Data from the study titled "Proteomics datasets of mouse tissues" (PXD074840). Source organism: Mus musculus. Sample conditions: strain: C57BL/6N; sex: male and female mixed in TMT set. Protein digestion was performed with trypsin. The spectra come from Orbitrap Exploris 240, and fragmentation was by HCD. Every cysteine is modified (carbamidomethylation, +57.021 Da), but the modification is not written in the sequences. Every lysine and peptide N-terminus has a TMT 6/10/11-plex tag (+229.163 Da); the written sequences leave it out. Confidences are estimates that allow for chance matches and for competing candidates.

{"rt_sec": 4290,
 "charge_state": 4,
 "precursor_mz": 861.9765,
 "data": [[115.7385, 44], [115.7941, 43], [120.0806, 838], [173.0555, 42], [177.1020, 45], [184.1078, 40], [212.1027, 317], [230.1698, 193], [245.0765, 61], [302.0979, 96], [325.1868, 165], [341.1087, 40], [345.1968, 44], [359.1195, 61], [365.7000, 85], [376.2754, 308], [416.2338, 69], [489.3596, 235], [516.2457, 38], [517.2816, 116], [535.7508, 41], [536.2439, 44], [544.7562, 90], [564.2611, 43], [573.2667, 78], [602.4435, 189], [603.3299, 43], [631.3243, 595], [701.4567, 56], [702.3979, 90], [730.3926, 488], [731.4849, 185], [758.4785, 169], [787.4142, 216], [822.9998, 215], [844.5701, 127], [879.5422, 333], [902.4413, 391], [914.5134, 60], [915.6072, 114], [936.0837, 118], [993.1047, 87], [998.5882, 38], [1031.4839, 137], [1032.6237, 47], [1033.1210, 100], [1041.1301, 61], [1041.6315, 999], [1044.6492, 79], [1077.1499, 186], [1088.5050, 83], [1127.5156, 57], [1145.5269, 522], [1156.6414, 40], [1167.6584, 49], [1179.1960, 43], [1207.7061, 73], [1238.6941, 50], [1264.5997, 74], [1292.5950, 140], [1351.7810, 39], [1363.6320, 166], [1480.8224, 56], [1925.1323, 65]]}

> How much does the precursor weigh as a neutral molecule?
It comes to 3443.877 Da, via (m/z − 1.00728) × 4.

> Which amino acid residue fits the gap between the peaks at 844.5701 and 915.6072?
The spacing comes out at 71.0371. That corresponds to alanine (A), residue mass 71.0371.

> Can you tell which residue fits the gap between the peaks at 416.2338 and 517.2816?
Subtraction gives 101.0478, which matches the residue mass of threonine (T) (101.0477).

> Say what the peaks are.
376.2754 y1+ +K | 489.3596 y2+ +L | 602.4435 y3+ +L | 731.4849 y4+ +E | 844.5701 y5+ +L | 915.6072 y6+ +A | 1044.6492 y7+ +E | 701.4567 y8++ +K | 758.4785 y9++ +N | 822.9998 y10++ +E | 879.5422 y11++ +L | 936.0837 y12++ +I | 993.1047 y13++ +N | 1041.6315 y14++ +P | 1077.1499 y15++ +A | 1179.1960 y17++ +GF | 1207.7061 y18++ +G | 345.1968 b1+ +D | 416.2338 b2+ +A | 517.2816 b3+ +T | 631.3243 b4+ +N | 730.3926 b5+ +V | 787.4142 b6+ +G | 902.4413 b7+ +D | 1031.4839 b8+ +E | 1088.5050 b9+ +G | 1145.5269 b10+ +G | 1292.5950 b11+ +F | 1363.6320 b12+ +A | 1032.6237 y14-H2O++ | 1033.1210 y14-NH3++ | 1127.5156 b10-H2O+ | 603.3299 a4+ | 702.3979 a5+ | 1264.5997 a11+ | 173.0555 int(GD) | 184.1078 int(PN-CO) | 212.1027 int(PN) | 245.0765 int(DE) | 302.0979 int(GDE) | 325.1868 int(PNI) | 359.1195 int(GDEG) | 120.0806 imm. F | 230.1698 intact tag

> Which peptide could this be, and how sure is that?
DATNVGDEGGFAPNILENKEALELLK
How sure: 99%

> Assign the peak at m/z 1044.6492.
m/z 1044.6492 is labelled y7+, which refers to the last 7 residues (EALELLK), charge 1+.

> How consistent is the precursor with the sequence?
With a calculated m/z of 861.9762, the error comes to +0.4 ppm.

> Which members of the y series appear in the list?
y1, y2, y3, y4, y5, y6, y7, y8, y9, y10, y11, y12, y13, y14, y15, y17 and y18.

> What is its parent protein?
Alpha-enolase (Eno1, P17182), residues 203 to 228.